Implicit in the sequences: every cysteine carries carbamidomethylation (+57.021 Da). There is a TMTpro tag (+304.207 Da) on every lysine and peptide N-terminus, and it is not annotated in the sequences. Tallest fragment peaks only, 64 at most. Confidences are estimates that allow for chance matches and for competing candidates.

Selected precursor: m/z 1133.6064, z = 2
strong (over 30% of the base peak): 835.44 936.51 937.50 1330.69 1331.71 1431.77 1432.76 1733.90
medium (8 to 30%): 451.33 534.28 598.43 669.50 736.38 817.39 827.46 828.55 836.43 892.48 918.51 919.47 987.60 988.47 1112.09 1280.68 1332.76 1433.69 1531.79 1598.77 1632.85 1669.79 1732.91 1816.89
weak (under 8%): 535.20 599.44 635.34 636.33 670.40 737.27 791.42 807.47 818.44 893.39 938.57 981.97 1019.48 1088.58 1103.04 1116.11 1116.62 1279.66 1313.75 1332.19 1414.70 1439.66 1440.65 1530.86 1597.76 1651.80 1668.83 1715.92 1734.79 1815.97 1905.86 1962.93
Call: GGDTTVTPVFCGTAFK 0.99
Modifications: only the fixed ones
Molecular formula: C89[13C]14H162N20[15N]4O30S
Monoisotopic mass: 2265.1960 Da
Precursor mass error: +1.0 ppm
Organism: Streptomyces formicae
Order not shown by the fragments: G1-D3, P8-F10, G12-T13
Fragment matches:
- 451.33: y_1
- 534.28: b_3
- 535.20: b_3 iso1
- 598.43: y_2
- 599.44: y_2 iso1
- 635.34: b_4
- 669.50: y_3
- 670.40: y_3 iso1
- 736.38: b_5
- 737.27: b_5 iso1
- 807.47: a_6
- 817.39: b_6-18
- 827.46: y_5
- 835.44: b_6
- 836.43: b_6 iso1
- 918.51: b_7-18
- 919.47: b_7-18 iso1
- 936.51: b_7
- 937.50: b_7 iso1
- 987.60: y_6
- 988.47: y_6 iso1
- 1116.62: y_7-18
- 1279.66: b_10
- 1313.75: y_9-17
- 1330.69: y_9
- 1414.70: y_10-17
- 1431.77: y_10
- 1439.66: b_11
- 1530.86: y_11
- 1597.76: b_13
- 1651.80: b_14-17
- 1668.83: b_14
- 1715.92: y_13-17
- 1732.91: y_13
- 1815.97: b_15

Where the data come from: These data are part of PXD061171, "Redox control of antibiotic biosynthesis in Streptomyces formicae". Species sampled: Streptomyces formicae. Conditions of this sample: material: whole-cell biomass; medium: SFM agar; time: 5 days growth. Digestion: trypsin. Fragmentation was carried out by CID, with Orbitrap Eclipse as the instrument. The fragment scans are low resolution (about ±0.5 m/z).